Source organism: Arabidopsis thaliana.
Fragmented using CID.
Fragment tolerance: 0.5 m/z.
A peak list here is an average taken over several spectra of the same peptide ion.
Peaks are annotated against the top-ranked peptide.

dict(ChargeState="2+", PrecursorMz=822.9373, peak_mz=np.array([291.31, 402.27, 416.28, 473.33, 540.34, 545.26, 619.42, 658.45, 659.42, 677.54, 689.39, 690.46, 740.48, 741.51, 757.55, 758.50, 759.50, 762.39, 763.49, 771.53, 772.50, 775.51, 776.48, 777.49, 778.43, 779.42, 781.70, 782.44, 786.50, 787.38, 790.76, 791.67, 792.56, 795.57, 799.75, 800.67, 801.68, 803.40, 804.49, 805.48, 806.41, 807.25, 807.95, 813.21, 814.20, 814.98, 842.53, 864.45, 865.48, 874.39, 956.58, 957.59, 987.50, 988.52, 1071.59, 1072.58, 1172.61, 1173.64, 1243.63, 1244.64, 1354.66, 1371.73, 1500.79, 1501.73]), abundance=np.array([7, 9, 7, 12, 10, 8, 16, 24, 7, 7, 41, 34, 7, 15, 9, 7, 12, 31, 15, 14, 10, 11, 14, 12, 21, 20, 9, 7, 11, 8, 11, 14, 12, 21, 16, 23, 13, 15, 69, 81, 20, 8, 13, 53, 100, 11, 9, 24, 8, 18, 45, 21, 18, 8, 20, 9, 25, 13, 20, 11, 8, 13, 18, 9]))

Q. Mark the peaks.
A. y3 +QIR at 416.28; y4 +E at 545.26; y5 +L at 658.45; y6 +I at 771.53; y7 +A at 842.53; y8 +N at 956.58; y9 +D at 1071.59; y10 +T at 1172.61; y11 +A at 1243.63; y12 +Q at 1371.73; b2 +[iTRAQ4plex]-EQ at 402.27; b3 +A at 473.33; b5 +TD at 689.39; b6 +N at 803.40; b7 +A at 874.39; b8 +I at 987.50; y12-NH3 at 1354.66; y12-H2O^2+ at 677.54; parent-H2O^2+ at 814.20; y5 isotope at 659.42; y8 isotope at 957.59; b8 isotope at 988.52; y9 isotope at 1072.58; y10 isotope at 1173.64; y11 isotope at 1244.64

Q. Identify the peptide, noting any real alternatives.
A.
- [iTRAQ4plex]-EQATDNAILEQIR (0.99)